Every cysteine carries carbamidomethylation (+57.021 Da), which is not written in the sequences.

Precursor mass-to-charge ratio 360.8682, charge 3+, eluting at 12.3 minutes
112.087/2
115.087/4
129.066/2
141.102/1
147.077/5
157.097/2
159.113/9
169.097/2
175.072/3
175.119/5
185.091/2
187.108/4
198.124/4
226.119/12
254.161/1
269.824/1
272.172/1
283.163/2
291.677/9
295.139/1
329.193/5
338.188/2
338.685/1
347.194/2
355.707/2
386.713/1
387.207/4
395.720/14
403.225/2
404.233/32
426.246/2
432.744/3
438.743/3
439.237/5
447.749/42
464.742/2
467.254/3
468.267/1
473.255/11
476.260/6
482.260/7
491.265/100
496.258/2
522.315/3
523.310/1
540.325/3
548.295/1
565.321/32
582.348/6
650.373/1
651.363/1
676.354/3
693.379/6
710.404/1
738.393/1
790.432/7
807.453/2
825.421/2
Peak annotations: 175.119 is y1 +R | 272.172 is y2 +P | 329.193 is y3 +G | 582.348 is y5 +PR | 291.677 is y5 2+ | 710.404 is y6 +Q | 355.707 is y6 2+ | 807.453 is y7 +P | 404.233 is y7 2+ | 269.824 is y7 3+ | 447.749 is y8 2+ +S | 491.265 is y9 2+ +S | 187.108 is b2 +VS | 254.161 is y2-H2O | 468.267 is y4-NH3 | 565.321 is y5-NH3 | 283.163 is y5-NH3 2+ | 693.379 is y6-NH3 | 347.194 is y6-NH3 2+ | 790.432 is y7-NH3 | 395.720 is y7-NH3 2+ | 438.743 is y8-H2O 2+ | 439.237 is y8-NH3 2+ | 482.260 is y9-H2O 2+ | 169.097 is b2-H2O | 159.113 is a2 | 147.077 is internal SS-CO | 157.097 is internal SP-CO | 175.072 is internal SS | 185.091 is internal SP | 198.124 is internal PQ-CO | 226.119 is internal PQ | 112.087 is imm(R-NH3)
ID: VSSPQPRGPR (0.99)
PTMs: none | Chemical formula: C45H77N17O14 | Matched intensity: 83% | Bond coverage: 8 of 9 | Order taken from the database: P6-R7

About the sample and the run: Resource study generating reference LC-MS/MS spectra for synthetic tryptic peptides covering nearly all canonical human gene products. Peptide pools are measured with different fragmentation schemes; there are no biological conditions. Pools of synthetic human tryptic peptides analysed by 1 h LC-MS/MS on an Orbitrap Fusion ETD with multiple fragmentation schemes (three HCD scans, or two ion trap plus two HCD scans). The sample: run type: standard. Frag. method: HCD. Origin: chemical peptide synthesis.